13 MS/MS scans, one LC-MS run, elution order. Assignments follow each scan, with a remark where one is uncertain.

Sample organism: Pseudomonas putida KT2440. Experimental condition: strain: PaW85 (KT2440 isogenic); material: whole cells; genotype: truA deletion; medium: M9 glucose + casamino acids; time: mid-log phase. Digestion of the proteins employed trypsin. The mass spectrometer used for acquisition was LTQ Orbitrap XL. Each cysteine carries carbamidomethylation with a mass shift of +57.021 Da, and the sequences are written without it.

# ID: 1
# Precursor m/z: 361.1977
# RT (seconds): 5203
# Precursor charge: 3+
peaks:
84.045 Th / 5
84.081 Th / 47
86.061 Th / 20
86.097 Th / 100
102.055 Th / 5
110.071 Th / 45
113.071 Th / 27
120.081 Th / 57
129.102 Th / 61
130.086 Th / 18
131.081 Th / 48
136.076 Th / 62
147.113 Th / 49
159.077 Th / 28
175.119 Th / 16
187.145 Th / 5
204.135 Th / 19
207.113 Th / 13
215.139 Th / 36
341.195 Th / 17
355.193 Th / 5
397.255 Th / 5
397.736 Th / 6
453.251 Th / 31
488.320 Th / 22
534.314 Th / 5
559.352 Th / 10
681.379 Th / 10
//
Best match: GTEIFHHLK
Confidence: almost certain, 99%
Labelled peaks:
- 84.05: Imm-E-H2O
- 84.08: Imm-K-NH3
- 86.10: Imm-L/I
- 102.06: Imm-E
- 110.07: Imm-H
- 120.08: Imm-F
- 129.10: y_1-H2O
- 130.09: y_1-NH3
- 131.08: a_2
- 147.11: y_1
- 159.08: b_2
- 341.20: y_5++
- 355.19: prec-H2O+++
- 397.26: y_3
- 397.74: y_6++
- 453.25: y_7-H2O++
- 534.31: y_4
- 681.38: y_5

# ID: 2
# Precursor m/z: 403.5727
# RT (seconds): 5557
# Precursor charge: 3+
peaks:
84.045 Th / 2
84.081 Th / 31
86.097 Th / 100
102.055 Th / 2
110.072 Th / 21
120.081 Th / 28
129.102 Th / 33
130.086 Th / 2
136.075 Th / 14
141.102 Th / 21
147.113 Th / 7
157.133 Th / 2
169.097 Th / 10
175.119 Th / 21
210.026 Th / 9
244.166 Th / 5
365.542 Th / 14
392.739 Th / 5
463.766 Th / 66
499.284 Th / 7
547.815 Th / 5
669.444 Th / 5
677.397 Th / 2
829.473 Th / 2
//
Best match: LPAPCLGRVPK with an M+1 precursor
Confidence: almost certain, 99%
Labelled peaks:
- 84.08: Imm-K-NH3
- 86.10: Imm-L/I
- 129.10: y_1-H2O
- 130.09: y_1-NH3
- 141.10: int. PA-CO
- 147.11: y_1
- 169.10: int. PA
- 244.17: y_2
- 365.54: y_10+++
- 463.77: y_8++
- 499.28: y_9++
- 547.82: y_10++
- 669.44: y_6
- 829.47: y_7

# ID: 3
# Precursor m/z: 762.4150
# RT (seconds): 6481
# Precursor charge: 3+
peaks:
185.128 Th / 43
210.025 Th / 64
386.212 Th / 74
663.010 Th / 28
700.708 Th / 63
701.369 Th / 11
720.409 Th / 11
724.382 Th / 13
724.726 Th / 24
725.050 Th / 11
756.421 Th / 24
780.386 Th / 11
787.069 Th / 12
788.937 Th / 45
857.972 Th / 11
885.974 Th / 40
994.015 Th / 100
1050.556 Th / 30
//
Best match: LALSEGHHVLFRPHEVSLSR with an M+1 precursor
Confidence: highly likely, 90%
Labelled peaks:
- 185.13: b_2
- 663.01: y_17+++
- 700.71: y_18+++
- 720.41: y_12++
- 724.38: y_19+++
- 788.94: y_13++
- 885.97: y_15++
- 994.02: y_17++
- 1050.56: y_18++

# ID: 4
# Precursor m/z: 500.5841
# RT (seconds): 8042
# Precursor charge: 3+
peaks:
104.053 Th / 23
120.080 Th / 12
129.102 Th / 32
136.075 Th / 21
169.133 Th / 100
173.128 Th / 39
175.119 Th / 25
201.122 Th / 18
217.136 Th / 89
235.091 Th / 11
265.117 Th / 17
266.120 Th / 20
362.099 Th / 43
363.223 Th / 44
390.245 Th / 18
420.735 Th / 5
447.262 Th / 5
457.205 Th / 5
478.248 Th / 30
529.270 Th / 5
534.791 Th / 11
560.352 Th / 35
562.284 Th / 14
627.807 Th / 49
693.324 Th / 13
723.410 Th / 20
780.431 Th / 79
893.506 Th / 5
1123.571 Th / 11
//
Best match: IMMDDLGYGISKR with an M+1 precursor
Confidence: more likely than not, 70%
Not ruled out: LMMDDLGYGISKR with an M+1 precursor (less likely, 25%)
Labelled peaks (top candidate):
- 104.05: Imm-M
- 136.08: Imm-Y
- 173.13: int. IS-CO
- 175.12: y_1
- 201.12: int. IS
- 217.14: a_2
- 362.10: int. MDD
- 390.25: y_3
- 447.26: y_8++
- 560.35: y_5
- 562.28: y_10++
- 627.81: y_11++
- 693.32: y_12++
- 723.41: y_6
- 780.43: y_7
- 893.51: y_8
- 1123.57: y_10

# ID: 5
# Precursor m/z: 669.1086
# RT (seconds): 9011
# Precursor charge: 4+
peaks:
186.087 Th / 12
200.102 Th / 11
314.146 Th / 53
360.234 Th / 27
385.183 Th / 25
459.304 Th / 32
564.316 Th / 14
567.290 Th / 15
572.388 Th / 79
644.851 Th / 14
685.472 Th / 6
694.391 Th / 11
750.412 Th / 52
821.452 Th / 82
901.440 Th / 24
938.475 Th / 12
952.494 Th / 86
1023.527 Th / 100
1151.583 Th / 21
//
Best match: VGSLKNHTEFTAVGSTGDWILVGRK with an M+1 precursor
Confidence: highly likely, 90%
Labelled peaks:
- 360.23: y_3
- 459.30: y_4
- 564.32: y_10-NH3++
- 572.39: y_5
- 644.85: y_12++
- 685.47: y_6
- 694.39: y_13++
- 901.44: b_18++

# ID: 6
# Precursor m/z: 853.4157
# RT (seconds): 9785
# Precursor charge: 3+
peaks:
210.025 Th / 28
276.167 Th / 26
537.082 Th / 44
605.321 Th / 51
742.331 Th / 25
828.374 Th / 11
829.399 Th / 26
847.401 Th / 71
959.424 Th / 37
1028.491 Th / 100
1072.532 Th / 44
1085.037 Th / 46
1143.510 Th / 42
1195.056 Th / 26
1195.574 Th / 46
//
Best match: APGYLTLCIEDDGPGVPVDQRER with an M+1 precursor
Confidence: about even, 60%
Not ruled out: something unlisted (about even, 40%)
Labelled peaks:
- 605.32: y_11++
- 829.40: y_22+++
- 847.40: prec-NH3+++
- 1028.49: y_18++
- 1085.04: y_19++
- 1195.06: y_21++

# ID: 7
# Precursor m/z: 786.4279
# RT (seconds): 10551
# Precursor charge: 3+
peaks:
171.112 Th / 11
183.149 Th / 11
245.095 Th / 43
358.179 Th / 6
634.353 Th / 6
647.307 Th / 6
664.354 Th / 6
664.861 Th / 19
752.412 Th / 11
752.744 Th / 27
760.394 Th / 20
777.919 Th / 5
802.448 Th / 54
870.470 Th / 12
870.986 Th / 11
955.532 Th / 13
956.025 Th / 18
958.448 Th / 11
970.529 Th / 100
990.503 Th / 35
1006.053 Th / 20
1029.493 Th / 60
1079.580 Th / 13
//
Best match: TPFTGIGKPEPLKGDLSGLWSR with an M+1 precursor
Confidence: highly likely, 90%
Labelled peaks:
- 171.11: a_2
- 664.86: y_12++
- 752.41: y_21+++
- 752.74: y_21+++ iso1
- 777.92: y_14++
- 802.45: b_8
- 870.47: y_16++
- 955.53: y_18++
- 990.50: y_9
- 1006.05: y_19++
- 1079.58: y_20++

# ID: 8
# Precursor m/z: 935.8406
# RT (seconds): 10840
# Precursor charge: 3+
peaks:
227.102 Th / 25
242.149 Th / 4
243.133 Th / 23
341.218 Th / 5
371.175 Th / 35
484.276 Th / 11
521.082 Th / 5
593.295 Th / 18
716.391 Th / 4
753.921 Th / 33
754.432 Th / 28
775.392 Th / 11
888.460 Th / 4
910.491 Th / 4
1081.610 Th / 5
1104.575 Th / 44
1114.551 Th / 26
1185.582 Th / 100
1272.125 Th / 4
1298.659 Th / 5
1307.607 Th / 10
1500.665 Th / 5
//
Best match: LELQLPHLHPSIQLPEQDAQGTLAR with an M+1 precursor
Confidence: highly likely, 90%
Labelled peaks:
- 227.10: int. PE
- 242.15: int. LQ
- 243.13: b_2
- 484.28: b_4
- 593.30: y_11++
- 753.92: b_13++
- 1081.61: b_9
- 1104.58: y_20++
- 1185.58: y_11
- 1298.66: y_12

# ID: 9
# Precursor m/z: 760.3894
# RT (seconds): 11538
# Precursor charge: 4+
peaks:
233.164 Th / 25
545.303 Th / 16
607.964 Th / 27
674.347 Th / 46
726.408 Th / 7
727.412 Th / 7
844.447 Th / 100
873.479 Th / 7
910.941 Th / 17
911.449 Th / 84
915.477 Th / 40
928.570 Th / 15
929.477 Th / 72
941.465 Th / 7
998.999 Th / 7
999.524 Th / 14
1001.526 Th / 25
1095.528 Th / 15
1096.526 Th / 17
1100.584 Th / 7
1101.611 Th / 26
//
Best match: NANSGIVVGIDPERDYPGGPLAGIELQER with an M+2 precursor
Confidence: about even, 50%
Not ruled out: NAN(deam)SGIVVGIDPERDYPGGPLAGIELQER with an M+1 precursor (less likely, 5%); something unlisted (about even, 45%)
Labelled peaks (top candidate):
- 545.30: y_4
- 674.35: y_5
- 844.45: y_7
- 915.48: y_8
- 941.47: y_17-H2O++
- 999.00: y_18++

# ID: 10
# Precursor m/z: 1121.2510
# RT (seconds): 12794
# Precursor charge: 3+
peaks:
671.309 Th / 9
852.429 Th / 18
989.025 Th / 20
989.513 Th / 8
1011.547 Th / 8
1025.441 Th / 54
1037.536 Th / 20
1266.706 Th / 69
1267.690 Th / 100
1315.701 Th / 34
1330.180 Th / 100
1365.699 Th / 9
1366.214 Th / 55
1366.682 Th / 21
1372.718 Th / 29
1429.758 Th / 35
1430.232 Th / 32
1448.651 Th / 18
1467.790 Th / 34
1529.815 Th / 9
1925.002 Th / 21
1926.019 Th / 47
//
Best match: MAVSLQAPVVQYSFRLDDTQVPVNPMIGQR with an M+2 precursor
Confidence: about even, 60%
Not ruled out: LDRERFISDVMTQLQNELLATGVNADISGR (less likely, 5%); something unlisted (less likely, 35%)
Labelled peaks (top candidate):
- 1011.55: y_9
- 1330.18: b_24++
- 1365.70: y_24++
- 1429.76: y_25++
- 1529.82: y_27++

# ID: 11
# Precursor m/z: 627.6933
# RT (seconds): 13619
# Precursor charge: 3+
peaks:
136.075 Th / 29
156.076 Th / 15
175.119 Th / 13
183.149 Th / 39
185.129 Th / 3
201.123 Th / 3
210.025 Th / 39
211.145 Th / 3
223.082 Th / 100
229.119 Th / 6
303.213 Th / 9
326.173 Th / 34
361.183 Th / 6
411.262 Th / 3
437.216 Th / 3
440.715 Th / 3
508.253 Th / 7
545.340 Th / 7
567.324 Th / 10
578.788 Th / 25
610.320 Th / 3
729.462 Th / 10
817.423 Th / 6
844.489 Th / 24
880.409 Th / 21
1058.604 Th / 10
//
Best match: PLDIVDGITLDALLEKR
Confidence: almost certain, 99%
Labelled peaks:
- 175.12: y_1
- 183.15: a_2
- 211.15: b_2
- 303.21: y_2
- 326.17: b_3
- 545.34: y_4
- 729.46: y_6
- 844.49: y_7

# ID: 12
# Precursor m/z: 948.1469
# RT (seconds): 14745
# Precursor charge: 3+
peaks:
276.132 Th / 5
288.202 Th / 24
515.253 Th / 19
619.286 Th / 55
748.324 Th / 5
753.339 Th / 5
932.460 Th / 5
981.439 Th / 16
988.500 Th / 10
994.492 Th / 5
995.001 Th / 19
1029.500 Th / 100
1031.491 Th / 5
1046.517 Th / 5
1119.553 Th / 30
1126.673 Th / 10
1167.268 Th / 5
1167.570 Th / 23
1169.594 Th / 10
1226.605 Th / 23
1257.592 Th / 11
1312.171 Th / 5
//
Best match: DAAGNDTLLETAIAQVDIPAIEPGGTCK with an M+2 precursor
Confidence: about even, 55%
Not ruled out: FAGIDVFDIEVESESPQAFIDTVRR with an M+2 precursor (less likely, 10%); something unlisted (less likely, 35%)
Labelled peaks (top candidate):
- 515.25: y_10++
- 619.29: y_6
- 748.32: y_7
- 932.46: y_9
- 1029.50: y_10
- 1257.59: y_12

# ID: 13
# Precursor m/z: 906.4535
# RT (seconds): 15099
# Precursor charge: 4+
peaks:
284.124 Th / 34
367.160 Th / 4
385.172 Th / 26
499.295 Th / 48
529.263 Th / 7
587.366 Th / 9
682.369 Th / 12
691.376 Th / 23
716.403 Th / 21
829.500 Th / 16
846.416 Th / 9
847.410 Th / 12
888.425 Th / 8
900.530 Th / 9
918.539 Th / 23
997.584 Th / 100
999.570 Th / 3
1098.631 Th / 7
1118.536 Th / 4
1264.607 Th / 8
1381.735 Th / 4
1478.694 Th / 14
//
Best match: ALSEQYADVDCSVGVHPLDLAPGETPALEWLLR with an M+1 precursor
Confidence: highly likely, 90%
Labelled peaks:
- 284.12: int. PGE
- 385.17: int. PGET
- 499.30: y_8++
- 529.26: b_5
- 587.37: y_4
- 682.37: y_12-H2O++
- 691.38: y_12++
- 716.40: y_5
- 829.50: y_6
- 900.53: y_7
- 997.58: y_8
- 1098.63: y_9
- 1381.74: y_12